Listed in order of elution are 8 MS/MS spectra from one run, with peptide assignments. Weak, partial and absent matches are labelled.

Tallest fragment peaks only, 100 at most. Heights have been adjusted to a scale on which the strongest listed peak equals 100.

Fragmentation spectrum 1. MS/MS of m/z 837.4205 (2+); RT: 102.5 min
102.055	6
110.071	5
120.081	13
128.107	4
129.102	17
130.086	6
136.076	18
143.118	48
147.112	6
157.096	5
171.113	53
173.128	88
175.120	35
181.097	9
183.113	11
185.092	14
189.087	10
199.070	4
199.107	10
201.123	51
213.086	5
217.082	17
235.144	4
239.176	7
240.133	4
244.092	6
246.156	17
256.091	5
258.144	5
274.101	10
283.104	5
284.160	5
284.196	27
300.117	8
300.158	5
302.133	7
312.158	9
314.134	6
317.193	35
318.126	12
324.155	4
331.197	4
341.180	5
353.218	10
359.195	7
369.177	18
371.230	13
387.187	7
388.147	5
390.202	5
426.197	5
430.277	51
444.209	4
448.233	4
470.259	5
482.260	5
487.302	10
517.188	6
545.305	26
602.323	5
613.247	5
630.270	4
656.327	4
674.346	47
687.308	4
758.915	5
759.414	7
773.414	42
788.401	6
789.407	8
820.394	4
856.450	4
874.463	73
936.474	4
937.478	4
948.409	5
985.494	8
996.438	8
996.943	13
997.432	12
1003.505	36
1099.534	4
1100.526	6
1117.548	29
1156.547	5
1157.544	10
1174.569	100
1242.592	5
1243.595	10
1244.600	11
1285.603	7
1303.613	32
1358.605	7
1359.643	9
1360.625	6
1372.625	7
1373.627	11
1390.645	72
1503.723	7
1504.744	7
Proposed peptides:
#1 GIISEGNETVEDIAAR: 99%
Chemical formula: C69H116N20O28
Calculated mass: 1672.8268 Da
Order not shown by the fragments: G1-I2
Peak identities: y11 1174.57, int IS-CO 173.13, y8 874.46, y13 1390.65, b2 171.11, y4 430.28, int IS 201.12, a2 143.12, y6 674.35, y7 773.41, y9 1003.51, y1 175.12, y3 317.19, y12 1303.61, y10 1117.55, b3 284.20, y5 545.31, y2 246.16, int SE 217.08, b4 371.23, int IS-H2O 183.11, y13-NH3 1373.63, int SEG 274.10, b4-H2O 353.22, int SE-CO 189.09, y11-NH3 1157.54, y9-H2O 985.49, y14 1503.72, y12-H2O 1285.60, int ISEG 387.19, y13-H2O 1372.63, imm E 102.06, int NE 244.09, y10-NH3 1100.53, int SEG-H2O 256.09, int SEGN 388.15, b5-H2O 482.26, int SE-H2O 199.07, int NETV 444.21, y8-H2O 856.45, y13-NH3++ 687.31, y10-H2O 1099.53

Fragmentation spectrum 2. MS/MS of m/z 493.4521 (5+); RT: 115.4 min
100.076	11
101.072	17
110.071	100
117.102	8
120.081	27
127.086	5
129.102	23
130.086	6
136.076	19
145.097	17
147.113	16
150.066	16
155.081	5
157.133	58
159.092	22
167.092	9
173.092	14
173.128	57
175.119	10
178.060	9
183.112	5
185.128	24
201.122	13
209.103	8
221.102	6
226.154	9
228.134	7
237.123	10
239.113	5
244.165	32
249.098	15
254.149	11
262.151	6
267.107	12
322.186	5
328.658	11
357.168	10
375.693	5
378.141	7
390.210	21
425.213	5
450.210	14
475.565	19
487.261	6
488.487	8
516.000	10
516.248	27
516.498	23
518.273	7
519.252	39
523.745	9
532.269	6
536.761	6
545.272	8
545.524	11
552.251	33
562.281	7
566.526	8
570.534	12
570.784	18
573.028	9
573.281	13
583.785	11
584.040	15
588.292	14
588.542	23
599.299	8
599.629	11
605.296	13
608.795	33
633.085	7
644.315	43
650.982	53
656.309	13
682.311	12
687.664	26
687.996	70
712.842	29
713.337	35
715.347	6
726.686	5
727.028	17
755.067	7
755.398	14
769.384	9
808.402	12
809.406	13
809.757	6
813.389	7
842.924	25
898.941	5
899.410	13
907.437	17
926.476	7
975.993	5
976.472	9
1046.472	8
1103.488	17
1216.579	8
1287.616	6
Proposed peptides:
#1 IATVQHEFLHALGFWH[+57.0215]EQSR: 70%
Peak identities: imm H 110.07, a2 157.13, int TV-CO 173.13, y15+++ 650.98, y10++ 644.32, y4 519.25, y5 713.34, y9++ 608.80, y8++ 552.25, y11++ 712.84, imm F 120.08, y13++ 842.92, b2 185.13, imm W 159.09, y3 390.21, y11+++ 475.57, imm Q 101.07, y8 1103.49, int AT-CO 145.10, y14++ 907.44, int HE-H2O 249.10, int AT 173.09, y6++ 450.21, int TV 201.12, y14+++ 605.30, y6 899.41, int HE 267.11, y1 175.12, y5++ 357.17, y7++ 523.75, y12++ 769.38, int HA 209.10, y9 1216.58, y7 1046.47, b8 926.48, int VQ 228.13, y13+++ 562.28, y2 262.15, y10 1287.62, int AT-H2O 155.08, int LHA 322.19, int HE-CO 239.11, y14-NH3++ 898.94, int TV-H2O 183.11, y17+++ 726.69

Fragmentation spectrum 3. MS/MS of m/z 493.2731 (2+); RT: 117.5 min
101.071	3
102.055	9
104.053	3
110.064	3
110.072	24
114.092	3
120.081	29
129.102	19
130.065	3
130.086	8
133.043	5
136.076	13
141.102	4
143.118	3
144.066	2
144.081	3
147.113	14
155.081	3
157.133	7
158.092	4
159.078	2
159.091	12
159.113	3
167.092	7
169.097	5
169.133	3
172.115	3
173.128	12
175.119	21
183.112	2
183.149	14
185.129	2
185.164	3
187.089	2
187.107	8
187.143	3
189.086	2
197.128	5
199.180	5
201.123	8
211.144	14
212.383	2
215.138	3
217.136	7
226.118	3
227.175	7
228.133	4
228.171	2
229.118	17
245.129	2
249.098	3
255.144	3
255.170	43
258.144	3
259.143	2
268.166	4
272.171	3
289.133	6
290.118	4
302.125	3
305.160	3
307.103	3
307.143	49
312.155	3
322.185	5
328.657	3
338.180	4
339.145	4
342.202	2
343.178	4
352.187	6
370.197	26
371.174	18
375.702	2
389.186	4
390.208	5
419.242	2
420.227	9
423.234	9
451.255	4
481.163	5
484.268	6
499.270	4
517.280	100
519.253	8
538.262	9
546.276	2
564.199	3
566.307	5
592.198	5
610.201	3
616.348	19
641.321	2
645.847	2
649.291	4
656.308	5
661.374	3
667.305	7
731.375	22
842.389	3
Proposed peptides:
#1 [+27.9949]-ILDVPLC[+57.0215]K: 85%
Chemical formula: C44H76N10O13S
Calculated mass: 984.5314 Da
Source protein: Folate receptor alpha (Folr1, P35846)
Organism: Mus musculus
Order not shown by the fragments: I1-L2
Peak identities: y4 517.28, y2 307.14, b2 255.17, b3 370.20, y6 731.38, y1-H2O 129.10, y5 616.35, int PLC[+57.0215] 371.17, int LD 229.12, y1 147.11, int PL-CO 183.15, int PL 211.14, y3 420.23, int LD-CO 201.12, y1-NH3 130.09, a2 227.18, y2-H2O 289.13, precursor-H2O++ 484.27, b3-H2O 352.19, imm C(cam) 133.04, int VP 197.13, b4-H2O 451.26, y4-H2O 499.27, y2-NH3 290.12, int DVP 312.16, int VP-CO 169.13, a1 114.09, y4++ 259.14, a3 342.20

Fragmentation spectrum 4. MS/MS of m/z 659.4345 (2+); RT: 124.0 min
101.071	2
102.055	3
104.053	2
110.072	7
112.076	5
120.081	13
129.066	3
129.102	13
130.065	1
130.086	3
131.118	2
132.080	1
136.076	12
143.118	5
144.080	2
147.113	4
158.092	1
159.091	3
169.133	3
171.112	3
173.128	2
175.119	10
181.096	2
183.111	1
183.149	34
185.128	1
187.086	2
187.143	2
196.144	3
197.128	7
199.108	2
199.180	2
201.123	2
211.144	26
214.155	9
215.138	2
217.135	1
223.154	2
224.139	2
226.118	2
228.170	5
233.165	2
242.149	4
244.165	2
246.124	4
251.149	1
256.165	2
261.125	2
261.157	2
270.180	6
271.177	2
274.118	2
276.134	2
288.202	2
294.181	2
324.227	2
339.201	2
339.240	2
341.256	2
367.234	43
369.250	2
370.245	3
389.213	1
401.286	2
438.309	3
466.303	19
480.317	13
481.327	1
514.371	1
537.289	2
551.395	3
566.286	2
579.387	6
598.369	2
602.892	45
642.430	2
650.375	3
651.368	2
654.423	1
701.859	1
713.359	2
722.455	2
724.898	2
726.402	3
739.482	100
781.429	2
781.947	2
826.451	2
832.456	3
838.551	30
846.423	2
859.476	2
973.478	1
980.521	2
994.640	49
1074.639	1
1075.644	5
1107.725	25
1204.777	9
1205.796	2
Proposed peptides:
#1 IPIK[+27.9949]VPQLILR: 90%
Chemical formula: C63H112N16O14
Calculated mass: 1316.8544 Da
Source protein: Cytochrome P450 4B1 (Cyp4b1, Q64462)
Organism: Mus musculus
Order not shown by the fragments: none
Peak identities: y6 739.48, y8 994.64, y10++ 602.89, int PIK[+27.9949] 367.23, a2 183.15, y7 838.55, b2 211.14, y9 1107.73, int PIK[+27.9949]V 466.30, b4 480.32, y1 175.12, int QL-CO 214.16, y10 1204.78, int VP 197.13, int IK[+27.9949] 270.18, b5 579.39, int K[+27.9949]V-CO 228.17, int QL 242.15, a5 551.40, y6++ 370.25, int VP-CO 169.13, int IK[+27.9949]V 369.25, b3 324.23, imm Q 101.07, y2 288.20, int K[+27.9949]V 256.17, int PQ 226.12, y6-NH3 722.46, int PQL 339.20, y3 401.29, y2-NH3 271.18, y5 642.43, y4 514.37, y1-NH3 158.09

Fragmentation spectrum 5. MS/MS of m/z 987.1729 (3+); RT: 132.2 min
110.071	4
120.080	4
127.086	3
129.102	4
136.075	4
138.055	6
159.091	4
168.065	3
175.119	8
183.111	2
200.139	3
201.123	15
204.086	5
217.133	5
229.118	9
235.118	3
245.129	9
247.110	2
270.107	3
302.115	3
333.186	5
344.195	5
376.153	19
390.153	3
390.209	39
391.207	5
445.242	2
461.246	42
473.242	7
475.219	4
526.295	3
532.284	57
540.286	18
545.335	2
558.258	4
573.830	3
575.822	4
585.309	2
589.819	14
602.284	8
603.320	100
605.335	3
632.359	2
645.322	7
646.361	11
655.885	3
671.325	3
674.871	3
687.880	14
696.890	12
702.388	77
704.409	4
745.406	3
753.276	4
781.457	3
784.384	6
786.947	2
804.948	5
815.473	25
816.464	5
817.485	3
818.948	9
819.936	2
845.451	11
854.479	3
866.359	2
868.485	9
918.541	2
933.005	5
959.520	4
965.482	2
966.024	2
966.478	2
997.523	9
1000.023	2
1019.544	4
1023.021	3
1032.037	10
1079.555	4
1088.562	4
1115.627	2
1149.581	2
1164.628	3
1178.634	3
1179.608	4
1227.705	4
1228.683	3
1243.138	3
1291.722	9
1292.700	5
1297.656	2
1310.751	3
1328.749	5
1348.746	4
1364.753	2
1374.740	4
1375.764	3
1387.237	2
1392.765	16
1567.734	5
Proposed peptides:
#1 DIM[+15.9949]VTIRPHVLTPFVEEC[+47.9847]LVAAAGGTR: 90%
Chemical formula: C128H211N35O41S2
Calculated mass: 2958.4943 Da
Source protein: Electrogenic aspartate/glutamate antiporter SLC25A13, mitochondrial (Slc25a13, Q9QXX4)
Organism: Mus musculus
Order not shown by the fragments: D1-I2, T5-R7, P8-H9, G25-T26
Peak identities: y7 603.32, y8 702.39, y6 532.28, y5 461.25, y4 390.21, y9 815.47, b3 376.15, b9++ 540.29, b12 1392.77, a2 201.12, b10++ 589.82, b12-H2O++ 687.88, b12++ 696.89, b7 845.45, b11++ 646.36, b11 1291.72, b14++ 818.95, b15++ 868.49, int PF 245.13, b2 229.12, b17++ 997.52, y1 175.12, int PFVEE 602.28, int PFVE 473.24, y15++ 784.38, y3 333.19, int PF-CO 217.13, y24++ 1292.70, int PFV 344.20, y15 1567.73, b16++ 933.01, b9 1079.56, int PFVEEC[+47.9847] 753.28, b4 475.22, b5-H2O 558.26, b12-H2O 1374.74, imm F 120.08, imm H 110.07, b10 1178.63, b7-CH4SO 781.46, b12-NH3 1375.76, b13++ 745.41, int PH 235.12, y23++ 1243.14, y10 966.48, int TPFV 445.24, y7-H2O 585.31, int M[+15.9949]V 247.11

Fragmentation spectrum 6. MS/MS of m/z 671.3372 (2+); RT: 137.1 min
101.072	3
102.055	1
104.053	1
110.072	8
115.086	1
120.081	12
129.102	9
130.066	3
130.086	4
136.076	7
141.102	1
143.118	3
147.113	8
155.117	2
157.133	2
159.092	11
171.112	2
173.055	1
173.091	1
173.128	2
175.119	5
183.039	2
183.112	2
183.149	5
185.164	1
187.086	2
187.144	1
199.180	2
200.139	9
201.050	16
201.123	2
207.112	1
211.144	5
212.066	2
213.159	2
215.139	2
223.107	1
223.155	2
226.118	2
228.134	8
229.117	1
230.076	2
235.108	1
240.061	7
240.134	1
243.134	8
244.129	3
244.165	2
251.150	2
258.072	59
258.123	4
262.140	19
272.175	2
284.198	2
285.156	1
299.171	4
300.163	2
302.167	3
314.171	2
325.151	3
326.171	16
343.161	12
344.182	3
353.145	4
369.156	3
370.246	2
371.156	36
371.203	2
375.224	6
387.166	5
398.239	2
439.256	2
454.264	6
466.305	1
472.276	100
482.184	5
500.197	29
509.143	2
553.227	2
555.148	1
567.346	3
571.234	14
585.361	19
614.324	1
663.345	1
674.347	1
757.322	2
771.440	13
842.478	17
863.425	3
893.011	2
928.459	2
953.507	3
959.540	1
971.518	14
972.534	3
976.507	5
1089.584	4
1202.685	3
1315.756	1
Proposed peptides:
#1 [+27.9949]-DGGLEAWLPLDK: 90%
Chemical formula: C61H92N14O20
Calculated mass: 1340.6612 Da
Source protein: Solute carrier family 22 member 6 (Slc22a6, Q8VC69)
Organism: Mus musculus
Order not shown by the fragments: D1-G2
Peak identities: y4 472.28, b3 258.07, b4 371.16, b5 500.20, y2 262.14, y5 585.36, y7 842.48, b2 201.05, int PLD 326.17, y8 971.52, b6 571.23, y6 771.44, a4 343.16, imm W 159.09, y1-H2O 129.10, int LE 243.13, y1 147.11, int GGL 228.13, b3-H2O 240.06, y4-H2O 454.26, y3 375.22, int LP 211.14, int LP-CO 183.15, int EAW 387.17, b5-H2O 482.18, y1-NH3 130.09, int AW 258.12, b4-H2O 353.15, int EAW-H2O 369.16, y8-H2O 953.51, int GL-CO 143.12, y2-H2O 244.13, y5-H2O 567.35, int GL 171.11, int LPLD 439.26, b2-H2O 183.04, b7 757.32, b6-H2O 553.23, int LE-CO 215.14, int LD-CO 201.12, int LEA 314.17, a3 230.08, int LD 229.12, imm E 102.06, a2 173.06

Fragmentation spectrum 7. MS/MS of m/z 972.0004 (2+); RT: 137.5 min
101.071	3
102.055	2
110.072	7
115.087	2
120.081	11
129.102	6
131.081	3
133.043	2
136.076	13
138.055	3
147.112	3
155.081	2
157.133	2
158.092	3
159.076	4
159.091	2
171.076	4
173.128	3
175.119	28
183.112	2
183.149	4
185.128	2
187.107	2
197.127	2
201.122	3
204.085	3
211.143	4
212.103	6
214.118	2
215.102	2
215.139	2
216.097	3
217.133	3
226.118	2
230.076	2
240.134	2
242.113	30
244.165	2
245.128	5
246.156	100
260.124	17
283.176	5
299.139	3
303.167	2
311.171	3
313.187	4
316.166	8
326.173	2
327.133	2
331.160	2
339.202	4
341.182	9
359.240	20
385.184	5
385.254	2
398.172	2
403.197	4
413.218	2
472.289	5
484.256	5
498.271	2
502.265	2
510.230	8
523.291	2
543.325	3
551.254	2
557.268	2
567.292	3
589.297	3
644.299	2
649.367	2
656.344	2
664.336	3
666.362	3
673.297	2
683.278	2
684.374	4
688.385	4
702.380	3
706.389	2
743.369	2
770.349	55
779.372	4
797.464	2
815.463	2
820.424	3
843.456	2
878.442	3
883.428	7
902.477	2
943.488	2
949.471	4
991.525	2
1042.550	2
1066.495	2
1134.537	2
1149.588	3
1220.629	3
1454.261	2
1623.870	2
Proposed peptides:
#1 SATVPFASVSLIPYC[+47.9847]LAR: 90%
Chemical formula: C87H139N21O27S
Calculated mass: 1941.9870 Da
Source protein: Glucose-6-phosphatase catalytic subunit 1 (G6pc1, P35576)
Organism: Mus musculus
Order not shown by the fragments: S1-A2, V4-L11
Peak identities: y2 246.16, y6 770.35, b3-H2O 242.11, y1 175.12, y3 359.24, b3 260.12, imm Y 136.08, imm F 120.08, b4-H2O 341.18, y4 510.23, int PFA 316.17, y7 883.43, int PF 245.13, b2 159.08, int IP-CO 183.15, int IP 211.14, int PFAS 403.20, int TV-CO 173.13, int PFASVS 589.30, int TV 201.12, y1-NH3 158.09, int PF-CO 217.13, a2 131.08, b7-H2O 656.34, int PFASV 502.27, int SV 187.11, b8-H2O 743.37, y5 673.30, int LA-CO 157.13, int VP 197.13, b11-H2O 1042.55, int LA 185.13, int TV-H2O 183.11

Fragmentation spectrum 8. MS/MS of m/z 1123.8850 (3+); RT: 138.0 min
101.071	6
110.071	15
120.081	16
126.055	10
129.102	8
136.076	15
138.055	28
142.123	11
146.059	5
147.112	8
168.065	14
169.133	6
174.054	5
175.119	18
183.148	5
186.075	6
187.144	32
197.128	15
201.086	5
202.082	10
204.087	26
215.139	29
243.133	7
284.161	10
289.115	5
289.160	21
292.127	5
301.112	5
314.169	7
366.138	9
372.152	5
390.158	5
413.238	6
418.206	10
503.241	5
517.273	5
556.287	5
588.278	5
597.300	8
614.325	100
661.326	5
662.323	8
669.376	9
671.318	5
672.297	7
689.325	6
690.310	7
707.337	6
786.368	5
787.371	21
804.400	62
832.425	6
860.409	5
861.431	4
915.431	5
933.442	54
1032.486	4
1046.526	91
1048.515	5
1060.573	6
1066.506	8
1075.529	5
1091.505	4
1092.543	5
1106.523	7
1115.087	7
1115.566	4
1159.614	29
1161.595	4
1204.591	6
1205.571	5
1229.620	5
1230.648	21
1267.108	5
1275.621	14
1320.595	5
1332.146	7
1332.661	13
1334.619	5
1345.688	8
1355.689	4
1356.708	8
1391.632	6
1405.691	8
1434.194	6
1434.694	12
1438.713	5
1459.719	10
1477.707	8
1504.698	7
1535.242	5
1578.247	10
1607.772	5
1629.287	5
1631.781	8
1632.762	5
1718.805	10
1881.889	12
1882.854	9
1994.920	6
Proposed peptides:
#1 ITSNSGFLGLTFHLYSGDNDAILEW[+3.9949]PVENR: 90%
Chemical formula: C151H225N39O49
Calculated mass: 3368.6313 Da
Source protein: Meprin A subunit alpha (Mep1a, P28825)
Organism: Mus musculus
Order not shown by the fragments: I1-T2, S3-N4, G9-F12, G17-D18
Peak identities: y5 614.33, y8 1046.53, y6 804.40, y7 933.44, a2 187.14, y9 1159.61, b2 215.14, y2 289.16, y10 1230.65, y6-NH3 787.37, y1 175.12, imm F 120.08, imm Y 136.08, imm H 110.07, b2-H2O 197.13, y22++ 1275.62, y25++ isotope 1434.69, y16 1881.89, int SN 202.08, y12 1459.72, b3-H2O 284.16, y3 418.21, y15 1718.81, y28++ 1578.25, y11 1345.69, y14 1631.78, y18++ 1066.51, y26++ 1477.71, y5-NH3 597.30, y24++ 1405.69, int LE 243.13, b7-NH3 690.31, y23++ 1332.15, y25++ 1434.19, b7-H2O 689.33, b7 707.34, int DAIL 413.24, y17 1994.92, int SGF 292.13, y7-H2O 915.43, b5 503.24, int NDA 301.11, y4 517.27, int SNS 289.12, b9-NH3 860.41, y22-NH3++ 1267.11, b16-NH3++ 861.43

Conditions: Sample source (organism): Mus musculus. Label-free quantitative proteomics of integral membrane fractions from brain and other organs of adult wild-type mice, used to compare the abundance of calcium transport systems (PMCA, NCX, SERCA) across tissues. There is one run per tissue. The sample: genotype: wild type; material: kidney; extract: integral membrane fraction (carbonate-extracted); time: adult. Cleaved with trypsin.